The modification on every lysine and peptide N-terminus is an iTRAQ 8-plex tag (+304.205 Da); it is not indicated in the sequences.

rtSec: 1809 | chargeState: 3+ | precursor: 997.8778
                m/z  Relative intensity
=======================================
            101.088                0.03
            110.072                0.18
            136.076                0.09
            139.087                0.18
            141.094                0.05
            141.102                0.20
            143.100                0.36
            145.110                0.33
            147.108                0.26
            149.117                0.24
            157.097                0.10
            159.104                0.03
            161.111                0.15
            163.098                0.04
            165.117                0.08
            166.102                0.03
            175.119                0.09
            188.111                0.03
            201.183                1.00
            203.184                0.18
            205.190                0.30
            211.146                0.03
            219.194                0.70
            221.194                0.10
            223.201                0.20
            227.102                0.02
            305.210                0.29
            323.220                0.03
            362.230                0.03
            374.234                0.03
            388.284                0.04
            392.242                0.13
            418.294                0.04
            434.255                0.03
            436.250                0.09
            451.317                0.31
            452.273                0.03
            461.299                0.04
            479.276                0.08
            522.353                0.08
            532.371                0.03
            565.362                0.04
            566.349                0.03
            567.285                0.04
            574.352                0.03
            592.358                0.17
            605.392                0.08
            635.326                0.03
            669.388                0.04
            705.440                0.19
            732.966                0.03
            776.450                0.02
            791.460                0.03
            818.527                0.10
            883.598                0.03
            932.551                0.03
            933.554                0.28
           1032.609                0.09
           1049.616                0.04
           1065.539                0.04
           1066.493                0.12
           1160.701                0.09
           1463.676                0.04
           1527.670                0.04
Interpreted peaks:
305.210	tag ion
392.242	b1
451.317	y1
479.276	b2
522.353	y2
574.352	b3-H2O
592.358	b3
605.392	y3-CH4SO
669.388	y3
705.440	b4
732.966	b8^2+
818.527	b5
933.554	b6
1032.609	b7
1065.539	y7-CH4SO
1527.670	y10
Call: SSILLDVKPWDDETDM(ox)AK (0.99)
Modified residues: oxidation on M16
Chemical formula: C111[13C]21H215N30[15N]3O42S
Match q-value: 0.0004
Precursor neutral mass: 2990.612 Da
Order not shown by the fragments: P9-D15

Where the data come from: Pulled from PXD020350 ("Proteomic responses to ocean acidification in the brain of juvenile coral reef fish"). The sample under study is from Acanthochromis polyacanthus. Enzymatic digestion was performed using trypsin. MS used: Q Exactive HF.